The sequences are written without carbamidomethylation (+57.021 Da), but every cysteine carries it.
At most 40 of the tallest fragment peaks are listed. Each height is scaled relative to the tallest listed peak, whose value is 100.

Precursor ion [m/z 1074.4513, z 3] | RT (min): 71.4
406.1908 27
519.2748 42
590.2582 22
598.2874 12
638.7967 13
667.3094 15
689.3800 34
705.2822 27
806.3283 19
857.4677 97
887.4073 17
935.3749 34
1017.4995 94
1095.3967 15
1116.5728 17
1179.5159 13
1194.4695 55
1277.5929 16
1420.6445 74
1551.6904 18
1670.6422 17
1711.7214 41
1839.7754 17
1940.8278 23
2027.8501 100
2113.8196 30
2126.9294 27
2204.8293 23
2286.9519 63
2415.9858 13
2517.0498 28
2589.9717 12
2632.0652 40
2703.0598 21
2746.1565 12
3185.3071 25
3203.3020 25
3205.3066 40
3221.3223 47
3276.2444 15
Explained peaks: y4 406.19, y5 519.27, y7 689.38, y9 857.47, y10 1017.50, y11 1116.57, y12++ 638.80, y13++ 667.31, y14 1420.64, y15 1551.69, y16 1711.72, y17 1839.78, y18 1940.83, y19 2027.85, y20 2126.93, y21 2286.95, y22 2415.99, y23 2517.05, y24 2632.07, b5 590.26, b6 705.28, b7 806.33, b8 935.37, b9 1095.40, b10 1194.47, b14 1670.64, b19 2204.83, b23 2589.97, b24 2703.06, prec 3221.32
Likeliest peptide: SCQTLDTECVSTQCMSGCVCPAGLLSDGK - confident
Modifications: only the fixed ones | Theoretical neutral mass: 3220.3273 Da | Intensity explained: 84% | Backbone bonds with an ion: 20 of 28 | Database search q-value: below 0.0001 | Neutral mass: 3220.332 Da | Residues the ladder does not order: S1-L5, P21-A22, S26-K29

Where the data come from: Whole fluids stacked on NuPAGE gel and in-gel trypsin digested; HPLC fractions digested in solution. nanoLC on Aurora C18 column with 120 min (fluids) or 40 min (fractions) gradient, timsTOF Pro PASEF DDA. The sample was digested using trypsin. The data come from timsTOF Pro.